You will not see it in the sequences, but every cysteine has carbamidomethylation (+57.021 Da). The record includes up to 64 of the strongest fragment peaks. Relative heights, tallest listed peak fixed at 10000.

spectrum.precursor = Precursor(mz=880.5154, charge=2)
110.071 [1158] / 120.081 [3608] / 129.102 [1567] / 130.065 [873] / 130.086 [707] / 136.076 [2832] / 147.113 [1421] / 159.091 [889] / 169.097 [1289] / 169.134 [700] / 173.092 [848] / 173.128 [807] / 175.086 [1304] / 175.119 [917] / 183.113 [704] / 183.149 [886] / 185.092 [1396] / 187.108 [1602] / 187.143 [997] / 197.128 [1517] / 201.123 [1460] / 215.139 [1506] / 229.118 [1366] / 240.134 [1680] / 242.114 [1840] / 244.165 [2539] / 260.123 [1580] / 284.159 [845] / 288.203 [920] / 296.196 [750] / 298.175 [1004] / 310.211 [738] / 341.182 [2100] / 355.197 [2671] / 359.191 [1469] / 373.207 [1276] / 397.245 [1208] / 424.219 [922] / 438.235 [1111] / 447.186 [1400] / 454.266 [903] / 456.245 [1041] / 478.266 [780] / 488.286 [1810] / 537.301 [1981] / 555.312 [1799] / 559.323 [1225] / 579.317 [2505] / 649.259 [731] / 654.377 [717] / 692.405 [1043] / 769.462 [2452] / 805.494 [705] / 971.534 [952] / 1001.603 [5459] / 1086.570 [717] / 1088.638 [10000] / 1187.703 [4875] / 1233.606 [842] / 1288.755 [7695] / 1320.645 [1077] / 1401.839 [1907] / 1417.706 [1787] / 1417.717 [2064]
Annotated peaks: y1 +K = 147.113, y4 +SML = 478.266, y5 +T = 579.317, y6 +I = 692.405, y9 +PVL = 1001.603, y10 +S = 1088.638, y11 +V = 1187.703, y12 +T = 1288.755, y13 +L = 1401.839, b2 +VS = 187.108, b4 +AT = 359.191, y1-H2O = 129.102, y1-NH3 = 130.086, b2-H2O = 169.097, b3-H2O = 240.134, b4-H2O = 341.182, b5-H2O = 454.266, b6-H2O = 555.312, b7-H2O = 654.377, int. PV-CO = 169.134, int. AT = 173.092, int. TV-CO = 173.128, int. TV-H2O = 183.113, int. SP = 185.092, int. TL-CO = 187.143, int. PV = 197.128, int. TV = 201.123, int. TL = 215.139, int. SAT-H2O = 242.114, int. SAT = 260.123, int. VSP = 284.159, int. PVL = 310.211, int. SATL = 373.207, int. SPVL = 397.245
Sequence: VSATLTVSPVLITSMLK (confidence 99%)
Mods: none
Formula: C79H142N18O24S
Matched intensity: 61%
Bonds covered: 10 of 16
Source protein: Titin isoform X1 (ttn.2, A0AC58GHF7)
Taxon: Danio rerio
Precursor neutral mass: 1759.016 Da

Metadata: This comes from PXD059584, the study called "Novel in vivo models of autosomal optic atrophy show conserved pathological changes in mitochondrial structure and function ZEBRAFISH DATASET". The sample was taken from Danio rerio. Recorded for this sample: material: larval heads. Cleavage enzyme: trypsin. Instrument | Q Exactive. Peaks come from MaxQuant's processed lists, in which most multiply charged fragments are given as 1+.